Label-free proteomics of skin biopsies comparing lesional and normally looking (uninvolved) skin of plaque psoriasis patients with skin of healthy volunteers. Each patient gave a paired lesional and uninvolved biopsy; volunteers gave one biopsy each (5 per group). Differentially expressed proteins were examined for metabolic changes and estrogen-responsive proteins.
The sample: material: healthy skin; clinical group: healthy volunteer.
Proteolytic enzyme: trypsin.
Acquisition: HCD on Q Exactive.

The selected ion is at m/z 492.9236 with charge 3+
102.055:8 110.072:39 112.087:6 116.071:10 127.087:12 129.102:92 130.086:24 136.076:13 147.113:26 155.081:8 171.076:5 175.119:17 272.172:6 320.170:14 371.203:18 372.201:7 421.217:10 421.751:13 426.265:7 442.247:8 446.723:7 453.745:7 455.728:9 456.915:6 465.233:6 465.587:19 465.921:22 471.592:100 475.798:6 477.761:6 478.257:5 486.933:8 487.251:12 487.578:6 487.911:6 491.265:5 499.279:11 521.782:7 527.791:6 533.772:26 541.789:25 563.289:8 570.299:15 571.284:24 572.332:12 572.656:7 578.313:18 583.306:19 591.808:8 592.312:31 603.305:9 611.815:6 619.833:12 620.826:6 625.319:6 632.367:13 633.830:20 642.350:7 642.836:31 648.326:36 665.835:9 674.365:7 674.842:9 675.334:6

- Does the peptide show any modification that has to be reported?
  Yes: oxidation on M11.

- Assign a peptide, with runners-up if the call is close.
  RVDAENRLQTM(+15.99)K - 99%

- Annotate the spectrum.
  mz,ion
147.113,y1 +K
453.745,y7²⁺
371.203,b3 +RVD
571.284,b5 +AE
421.217,b7²⁺ +NR
477.761,b8²⁺ +L
541.789,b9²⁺ +Q
592.312,b10²⁺ +T
665.835,b11²⁺ +M(+15.99)
129.102,y1-H2O
130.086,y1-NH3
583.306,b10-H2O²⁺
471.592,precursor-CH4SO³⁺
487.251,precursor-NH3³⁺
102.055,imm. E
112.087,imm. R-NH3

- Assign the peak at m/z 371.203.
  The peak at m/z 371.203 is b3: the first 3 residues (RVD), charge 1+.

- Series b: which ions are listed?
  b3, b5, b7, b8, b9, b10 and b11.

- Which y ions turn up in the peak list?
  y1 and y7.

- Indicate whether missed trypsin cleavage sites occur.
  The count is 2, after R1 and R7.